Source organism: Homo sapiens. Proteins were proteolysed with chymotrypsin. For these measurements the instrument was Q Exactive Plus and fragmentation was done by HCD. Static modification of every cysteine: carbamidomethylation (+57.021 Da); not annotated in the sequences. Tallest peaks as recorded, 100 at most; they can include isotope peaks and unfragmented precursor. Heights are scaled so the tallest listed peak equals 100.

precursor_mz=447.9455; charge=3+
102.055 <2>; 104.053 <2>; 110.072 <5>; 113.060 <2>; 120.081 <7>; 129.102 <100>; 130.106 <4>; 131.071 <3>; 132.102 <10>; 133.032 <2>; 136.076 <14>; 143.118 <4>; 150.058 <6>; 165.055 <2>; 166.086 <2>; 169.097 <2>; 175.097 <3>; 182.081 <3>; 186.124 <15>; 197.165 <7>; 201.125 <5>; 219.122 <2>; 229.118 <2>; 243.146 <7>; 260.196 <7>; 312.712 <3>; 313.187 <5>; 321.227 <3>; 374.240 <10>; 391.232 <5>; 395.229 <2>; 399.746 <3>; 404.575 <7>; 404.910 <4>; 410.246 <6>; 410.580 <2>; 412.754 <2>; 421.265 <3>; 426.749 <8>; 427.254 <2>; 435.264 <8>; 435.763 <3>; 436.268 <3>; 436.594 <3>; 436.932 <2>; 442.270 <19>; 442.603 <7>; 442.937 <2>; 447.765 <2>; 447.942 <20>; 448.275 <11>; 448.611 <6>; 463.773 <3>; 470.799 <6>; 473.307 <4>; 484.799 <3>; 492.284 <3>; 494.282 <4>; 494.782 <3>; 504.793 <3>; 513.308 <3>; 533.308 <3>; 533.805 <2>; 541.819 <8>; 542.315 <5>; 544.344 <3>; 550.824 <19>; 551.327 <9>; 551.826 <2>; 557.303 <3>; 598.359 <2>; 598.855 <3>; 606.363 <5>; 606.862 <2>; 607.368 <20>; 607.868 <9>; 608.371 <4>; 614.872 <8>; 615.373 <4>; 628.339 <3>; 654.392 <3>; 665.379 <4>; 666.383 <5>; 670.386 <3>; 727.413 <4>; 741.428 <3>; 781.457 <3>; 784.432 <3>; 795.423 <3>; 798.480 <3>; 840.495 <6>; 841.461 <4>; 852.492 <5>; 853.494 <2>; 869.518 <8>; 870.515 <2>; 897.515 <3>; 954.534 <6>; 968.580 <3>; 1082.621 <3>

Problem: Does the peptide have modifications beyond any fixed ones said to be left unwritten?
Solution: No modifications to list.

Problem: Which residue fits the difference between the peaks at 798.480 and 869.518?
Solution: Gap 71.038: alanine (A), residue mass 71.037.

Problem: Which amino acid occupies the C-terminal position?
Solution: L/I, leucine or isoleucine.

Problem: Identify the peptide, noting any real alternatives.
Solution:
* KITRGIEAVGGKL, 99%

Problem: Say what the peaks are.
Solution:
parent(3+) 447.942
y12(2+) 607.368
y11(2+) 550.824
parent-NH3(3+) 442.270
parent(3+) M+1 448.275
y1 132.102
y4 374.240
y12(2+) M+1 607.868
y11(2+) M+1 551.327
b11(2+) 541.819
b8-NH3(2+) 426.749
b8 869.518
b8(2+) 435.264
parent-NH3(3+) M+1 442.603
GGK internal 243.146
y2 260.196
parent(3+) M+2 448.611
b8-NH3 852.492
b7-NH3(2+) 391.232
y5 473.307
y12(2+) M+2 608.371
y6 544.344
b7-NH3 781.457
b11-NH3(2+) 533.308
b7 798.480
b9(2+) 484.799
b11 1082.621
b7(2+) 399.746
b10(2+) 513.308
y12-NH3(2+) 598.855
b8(2+) M+1 435.763
b10-NH3(2+) 504.793
b9 968.580
parent-NH3(3+) M+2 442.937
y12-H2O(2+) 598.359
imm(E) 102.055
b8-NH3(2+) M+1 427.254
y11(2+) M+2 551.826
b8 M+1 870.515
b11-NH3(2+) M+1 533.805
b8-NH3 M+1 853.494

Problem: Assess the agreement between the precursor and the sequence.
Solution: Since the calculated m/z is 447.9453, the error works out to +0.5 ppm.